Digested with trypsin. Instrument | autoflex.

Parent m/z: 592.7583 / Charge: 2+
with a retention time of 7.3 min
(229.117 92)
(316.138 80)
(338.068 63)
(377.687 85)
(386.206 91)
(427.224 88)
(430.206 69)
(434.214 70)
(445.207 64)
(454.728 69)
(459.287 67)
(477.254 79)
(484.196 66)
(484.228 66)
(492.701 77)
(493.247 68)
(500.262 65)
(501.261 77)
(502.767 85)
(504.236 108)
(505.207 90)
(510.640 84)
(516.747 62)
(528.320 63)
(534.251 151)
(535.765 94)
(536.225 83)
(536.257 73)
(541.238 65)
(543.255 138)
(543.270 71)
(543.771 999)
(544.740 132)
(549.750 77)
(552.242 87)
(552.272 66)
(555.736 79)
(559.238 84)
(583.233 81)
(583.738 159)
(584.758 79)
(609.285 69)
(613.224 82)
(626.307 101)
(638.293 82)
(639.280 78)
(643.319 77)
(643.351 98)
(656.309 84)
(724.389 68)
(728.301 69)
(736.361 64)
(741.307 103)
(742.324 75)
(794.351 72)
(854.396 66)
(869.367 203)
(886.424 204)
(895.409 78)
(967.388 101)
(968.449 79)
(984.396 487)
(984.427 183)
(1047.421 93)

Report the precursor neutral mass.
1183.502 Da [(m/z − 1.00728) × 2].

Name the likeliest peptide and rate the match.
  SLDQDS(ph)PSKK 0.95

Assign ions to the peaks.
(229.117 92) ?
(316.138 80) ?
(338.068 63) ?
(377.687 85) ?
(386.206 91) ?
(427.224 88) ?
(430.206 69) ?
(434.214 70) ?
(445.207 64) ?
(454.728 69) ?
(459.287 67) y4
(477.254 79) ?
(484.196 66) ?
(484.228 66) ?
(492.701 77) y8^2+
(493.247 68) ?
(500.262 65) ?
(501.261 77) ?
(502.767 85) ?
(504.236 108) ?
(505.207 90) ?
(510.640 84) ?
(516.747 62) ?
(528.320 63) ?
(534.251 151) ?
(535.765 94) ?
(536.225 83) ?
(536.257 73) ?
(541.238 65) ?
(543.255 138) ?
(543.270 71) ?
(543.771 999) parent-H3PO4^2+
(544.740 132) ?
(549.750 77) ?
(552.242 87) ?
(552.272 66) ?
(555.736 79) ?
(559.238 84) b5
(583.233 81) ?
(583.738 159) ?
(584.758 79) ?
(609.285 69) ?
(613.224 82) ?
(626.307 101) ?
(638.293 82) ?
(639.280 78) ?
(643.319 77) ?
(643.351 98) ?
(656.309 84) ?
(724.389 68) ?
(728.301 69) ?
(736.361 64) ?
(741.307 103) y6
(742.324 75) ?
(794.351 72) ?
(854.396 66) ?
(869.367 203) y7
(886.424 204) y8-H3PO4
(895.409 78) ?
(967.388 101) ?
(968.449 79) ?
(984.396 487) y8
(984.427 183) ?
(1047.421 93) ?